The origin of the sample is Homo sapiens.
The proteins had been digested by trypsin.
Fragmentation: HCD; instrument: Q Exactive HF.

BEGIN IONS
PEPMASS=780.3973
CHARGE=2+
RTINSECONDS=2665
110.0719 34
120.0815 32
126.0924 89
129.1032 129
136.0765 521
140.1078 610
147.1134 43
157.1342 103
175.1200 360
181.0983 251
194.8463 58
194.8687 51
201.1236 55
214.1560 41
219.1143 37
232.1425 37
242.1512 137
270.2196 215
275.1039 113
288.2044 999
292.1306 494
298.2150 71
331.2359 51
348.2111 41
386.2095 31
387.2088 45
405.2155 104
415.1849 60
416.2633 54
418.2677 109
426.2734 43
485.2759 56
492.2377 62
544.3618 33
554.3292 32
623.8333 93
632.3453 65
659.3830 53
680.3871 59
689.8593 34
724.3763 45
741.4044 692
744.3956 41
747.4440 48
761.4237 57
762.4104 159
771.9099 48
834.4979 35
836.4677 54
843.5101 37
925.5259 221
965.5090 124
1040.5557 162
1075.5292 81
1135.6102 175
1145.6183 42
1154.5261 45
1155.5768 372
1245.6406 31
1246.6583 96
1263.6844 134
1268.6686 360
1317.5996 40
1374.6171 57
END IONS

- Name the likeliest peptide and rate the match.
  YQIDDK[Propionyl]PNNQIR (confidence 90%)

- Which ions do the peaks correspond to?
  136.0765 (imm Y), 175.1200 (y1), 214.1560 (int. QI-28), 242.1512 (int. QI), 275.1039 (b2-17), 288.2044 (y2), 292.1306 (b2), 387.2088 (b3-18), 405.2155 (b3), 415.1849 (int. DDK[Propionyl]), 416.2633 (y3), 689.8593 (y11-18^2), 724.3763 (y6-17), 741.4044 (y6), 925.5259 (y7), 1040.5557 (y8), 1155.5768 (y9), 1268.6686 (y10)